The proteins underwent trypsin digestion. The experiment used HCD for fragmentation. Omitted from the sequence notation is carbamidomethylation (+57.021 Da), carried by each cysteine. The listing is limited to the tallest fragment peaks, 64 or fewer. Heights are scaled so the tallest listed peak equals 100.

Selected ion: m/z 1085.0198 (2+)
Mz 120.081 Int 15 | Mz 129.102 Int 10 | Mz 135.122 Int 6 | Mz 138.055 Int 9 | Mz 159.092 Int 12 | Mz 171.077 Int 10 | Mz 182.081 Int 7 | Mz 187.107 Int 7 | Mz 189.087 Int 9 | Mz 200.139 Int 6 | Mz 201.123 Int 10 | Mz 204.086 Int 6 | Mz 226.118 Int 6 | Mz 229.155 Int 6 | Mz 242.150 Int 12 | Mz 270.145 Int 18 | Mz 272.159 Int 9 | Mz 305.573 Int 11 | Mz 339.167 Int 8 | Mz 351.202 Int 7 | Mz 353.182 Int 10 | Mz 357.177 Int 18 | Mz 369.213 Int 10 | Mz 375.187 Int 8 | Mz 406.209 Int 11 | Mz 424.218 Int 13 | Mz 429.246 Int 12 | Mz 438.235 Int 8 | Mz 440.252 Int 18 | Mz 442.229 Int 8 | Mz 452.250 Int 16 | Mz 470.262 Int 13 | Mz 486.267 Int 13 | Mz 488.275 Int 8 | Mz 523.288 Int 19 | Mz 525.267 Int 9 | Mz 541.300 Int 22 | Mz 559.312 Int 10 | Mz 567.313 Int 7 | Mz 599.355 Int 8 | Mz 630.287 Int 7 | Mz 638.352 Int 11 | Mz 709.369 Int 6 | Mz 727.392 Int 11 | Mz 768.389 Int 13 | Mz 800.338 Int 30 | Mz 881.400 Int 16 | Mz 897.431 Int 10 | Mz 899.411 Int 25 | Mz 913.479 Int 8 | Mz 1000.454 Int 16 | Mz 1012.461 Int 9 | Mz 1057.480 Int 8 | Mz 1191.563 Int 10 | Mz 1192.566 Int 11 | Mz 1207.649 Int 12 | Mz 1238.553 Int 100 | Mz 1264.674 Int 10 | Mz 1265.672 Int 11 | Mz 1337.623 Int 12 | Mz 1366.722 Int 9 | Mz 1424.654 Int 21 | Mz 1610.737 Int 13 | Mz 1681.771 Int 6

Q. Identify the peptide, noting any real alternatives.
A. TSVSLAWSVPEDEGGSKVTGY
Confidence: 99%

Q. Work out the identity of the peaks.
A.
immonium W: 159.092
b2-H2O: 171.077
y1: 182.081
internal SV: 187.107
b2: 189.087
internal SL: 201.123
b3-H2O: 270.145
internal SLA: 272.159
b4-H2O: 357.177
b4: 375.187
b5-H2O: 470.262
b5: 488.275
b6-H2O: 541.300
b6: 559.312
y5: 567.313
y8: 768.389
y9: 897.431
b9-H2O: 913.479
y10: 1012.461
y12: 1238.553
y13: 1337.623
y14: 1424.654
y15: 1610.737
y16: 1681.771

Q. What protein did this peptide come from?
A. Titin (Ttn, A2ASS6), residues 31836 to 31856.

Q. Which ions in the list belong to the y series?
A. y1, y5, y8, y9, y10, y12, y13, y14, y15 and y16.